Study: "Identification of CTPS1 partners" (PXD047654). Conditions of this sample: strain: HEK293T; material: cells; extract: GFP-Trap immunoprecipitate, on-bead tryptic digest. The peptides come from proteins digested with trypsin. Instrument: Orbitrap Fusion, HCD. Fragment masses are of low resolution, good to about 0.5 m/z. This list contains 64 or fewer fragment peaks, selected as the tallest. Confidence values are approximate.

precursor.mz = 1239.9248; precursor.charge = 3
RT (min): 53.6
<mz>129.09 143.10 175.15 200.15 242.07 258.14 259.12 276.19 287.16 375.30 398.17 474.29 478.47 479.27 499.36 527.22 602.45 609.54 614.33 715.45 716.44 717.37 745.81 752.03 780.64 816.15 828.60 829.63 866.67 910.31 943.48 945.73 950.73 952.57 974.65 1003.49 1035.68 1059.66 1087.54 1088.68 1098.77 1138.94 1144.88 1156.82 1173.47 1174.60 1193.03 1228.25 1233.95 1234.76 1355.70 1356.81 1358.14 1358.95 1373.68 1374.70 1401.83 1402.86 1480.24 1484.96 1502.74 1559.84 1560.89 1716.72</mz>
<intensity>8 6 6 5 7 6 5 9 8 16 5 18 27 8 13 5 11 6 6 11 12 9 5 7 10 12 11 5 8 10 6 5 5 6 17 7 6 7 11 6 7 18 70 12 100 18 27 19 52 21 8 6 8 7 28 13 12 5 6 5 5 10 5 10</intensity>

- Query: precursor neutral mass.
  It is 3716.753 Da, since (m/z − 1.00728) × 3 gives that value.

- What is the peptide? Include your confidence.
  AAGSPSSSDQDEKLPGQDESTAGTSEQNDILKVVEK
Confidence: very high

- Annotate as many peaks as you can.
  129.09 y1-H2O | 143.10 b2 | 200.15 b3 | 258.14 y2-H2O | 276.19 y2 | 287.16 b4 | 375.30 y3 | 474.29 y4 | 602.45 y5 | 715.45 y6 | 752.03 y13²⁺ | 780.64 y14²⁺ | 816.15 y15²⁺ | 828.60 y7 | 829.63 y7 iso1 | 866.67 y16²⁺ | 910.31 y17²⁺ | 950.73 b19²⁺ | 974.65 y18²⁺ | 1003.49 b11 | 1035.68 b21-H2O²⁺ | 1138.94 y32-H2O³⁺ or y32-NH3³⁺ | 1144.88 y32³⁺ | 1173.47 y22²⁺ | 1233.95 p-H2O³⁺ | 1355.70 b14-H2O | 1356.81 b14-H2O iso1 | 1358.14 y25²⁺ | 1373.68 b14 | 1374.70 b14 iso1 | 1401.83 y12 | 1402.86 y12 iso1 | 1484.96 y13-H2O | 1559.84 y14 | 1560.89 y14 iso1 | 1716.72 y32²⁺

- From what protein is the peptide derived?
  Protein PRRC2C (PRRC2C, Q9Y520), residues 184 to 219.